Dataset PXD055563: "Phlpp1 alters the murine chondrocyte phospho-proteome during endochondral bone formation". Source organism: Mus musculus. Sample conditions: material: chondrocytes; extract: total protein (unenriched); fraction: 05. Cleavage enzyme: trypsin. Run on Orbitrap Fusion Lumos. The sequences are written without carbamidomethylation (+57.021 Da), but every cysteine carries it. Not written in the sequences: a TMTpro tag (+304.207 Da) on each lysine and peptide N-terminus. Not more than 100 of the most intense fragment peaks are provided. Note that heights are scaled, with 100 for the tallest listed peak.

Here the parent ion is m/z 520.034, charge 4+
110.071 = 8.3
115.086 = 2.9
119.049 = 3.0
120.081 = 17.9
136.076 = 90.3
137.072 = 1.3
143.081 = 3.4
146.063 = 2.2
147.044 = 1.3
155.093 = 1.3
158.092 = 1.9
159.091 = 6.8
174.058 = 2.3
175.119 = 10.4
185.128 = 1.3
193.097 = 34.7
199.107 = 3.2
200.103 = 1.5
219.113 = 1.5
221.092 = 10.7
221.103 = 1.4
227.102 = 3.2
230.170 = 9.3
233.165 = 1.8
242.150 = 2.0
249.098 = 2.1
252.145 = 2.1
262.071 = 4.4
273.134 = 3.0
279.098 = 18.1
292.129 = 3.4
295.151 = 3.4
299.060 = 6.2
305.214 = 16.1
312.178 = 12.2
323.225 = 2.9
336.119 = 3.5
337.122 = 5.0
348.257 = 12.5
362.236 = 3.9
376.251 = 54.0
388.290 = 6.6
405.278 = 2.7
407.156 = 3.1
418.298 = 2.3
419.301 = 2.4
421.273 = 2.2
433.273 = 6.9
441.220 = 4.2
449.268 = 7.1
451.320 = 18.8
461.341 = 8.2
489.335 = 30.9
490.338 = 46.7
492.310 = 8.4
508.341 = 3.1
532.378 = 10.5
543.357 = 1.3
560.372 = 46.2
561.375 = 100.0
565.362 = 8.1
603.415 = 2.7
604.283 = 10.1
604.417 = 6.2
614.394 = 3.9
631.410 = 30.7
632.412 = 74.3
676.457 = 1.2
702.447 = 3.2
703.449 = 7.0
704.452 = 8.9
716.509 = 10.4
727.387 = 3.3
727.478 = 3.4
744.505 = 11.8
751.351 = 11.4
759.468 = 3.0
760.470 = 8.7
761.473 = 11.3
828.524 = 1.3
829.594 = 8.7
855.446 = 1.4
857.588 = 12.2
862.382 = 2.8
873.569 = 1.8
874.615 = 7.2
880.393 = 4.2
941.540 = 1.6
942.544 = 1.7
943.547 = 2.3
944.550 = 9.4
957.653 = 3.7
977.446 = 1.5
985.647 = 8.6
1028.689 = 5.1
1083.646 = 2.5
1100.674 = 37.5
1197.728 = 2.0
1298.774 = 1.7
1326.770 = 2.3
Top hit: RVALLQDPEFYEHR
Posterior probability: 99%
PTMs: only the fixed ones
Molecular formula: C88[13C]7H146N24[15N]2O26
Theoretical neutral mass: 2076.1077 Da
Share of listed intensity explained: 30%
Precursor neutral mass: 2076.107 Da
Order not shown by the fragments: R1-L4
Matched peaks: y1+ +R at 175.119, y2+ +H at 312.178, y3+ +E at 441.220, y4+ +Y at 604.283, y5+ +F at 751.351, y6+ +E at 880.393, y7+ +P at 977.446, b4+ at 744.505, b5+ +L at 857.588, b6+ +Q at 985.647, b7+ +D at 1100.674, b8+ +P at 1197.728, b9+ +E at 1326.770, y1-NH3+ at 158.092, y2-NH3+ at 295.151, y6-H2O+ at 862.382, b2-NH3+ at 543.357, b3-NH3+ at 614.394, b4-NH3+ at 727.478, b7-NH3+ at 1083.646, a4+ at 716.509, a5+ at 829.594, a6+ at 957.653, a9+ at 1298.774, imm H at 110.071, imm F at 120.081, imm Y at 136.076, whole tag at 305.214